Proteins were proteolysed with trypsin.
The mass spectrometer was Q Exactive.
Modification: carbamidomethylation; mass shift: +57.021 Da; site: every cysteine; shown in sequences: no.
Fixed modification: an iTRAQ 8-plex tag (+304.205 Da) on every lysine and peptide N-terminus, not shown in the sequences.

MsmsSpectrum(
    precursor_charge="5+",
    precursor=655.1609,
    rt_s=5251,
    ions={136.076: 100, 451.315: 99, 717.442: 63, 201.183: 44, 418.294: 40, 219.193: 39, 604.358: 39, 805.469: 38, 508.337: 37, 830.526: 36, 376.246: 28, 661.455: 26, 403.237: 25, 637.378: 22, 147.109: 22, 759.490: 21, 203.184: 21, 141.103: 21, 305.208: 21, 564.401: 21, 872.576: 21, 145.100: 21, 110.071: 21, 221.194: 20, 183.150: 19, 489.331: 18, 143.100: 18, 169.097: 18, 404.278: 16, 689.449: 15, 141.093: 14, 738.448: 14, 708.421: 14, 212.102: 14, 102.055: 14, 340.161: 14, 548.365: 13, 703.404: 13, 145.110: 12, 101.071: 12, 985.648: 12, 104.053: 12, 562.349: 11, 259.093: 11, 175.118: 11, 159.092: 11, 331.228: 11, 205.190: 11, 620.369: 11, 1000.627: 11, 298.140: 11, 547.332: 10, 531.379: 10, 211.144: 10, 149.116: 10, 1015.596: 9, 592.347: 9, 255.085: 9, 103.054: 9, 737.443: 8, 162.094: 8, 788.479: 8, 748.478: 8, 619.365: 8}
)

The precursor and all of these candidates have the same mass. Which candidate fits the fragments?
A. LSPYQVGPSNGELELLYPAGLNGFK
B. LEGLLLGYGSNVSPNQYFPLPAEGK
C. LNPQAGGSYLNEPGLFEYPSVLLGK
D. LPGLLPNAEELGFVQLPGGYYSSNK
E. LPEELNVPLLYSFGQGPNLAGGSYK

LEGLLLGYGSNVSPNQYFPLPAEGK, labeled B.

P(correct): 99%
Annotated peaks: 451.315 -> y1, 508.337 -> y2, 637.378 -> y3, 708.421 -> y4, 805.469 -> y5, 403.237 -> y5²⁺, 1015.596 -> y7, 418.294 -> b1, 547.332 -> b2, 604.358 -> b3, 717.442 -> b4, 830.526 -> b5, 1000.627 -> b7, 619.365 -> y3-H2O, 689.449 -> a4, 141.103 -> internal-PA-CO, 169.097 -> internal-PA, 183.150 -> internal-PL-CO, 211.144 -> internal-PL, 212.102 -> internal-PN, 298.140 -> internal-PAE, 340.161 -> internal-PNQ, 101.071 -> imm Q, 102.055 -> imm E, 136.076 -> imm Y, 305.208 -> tag ion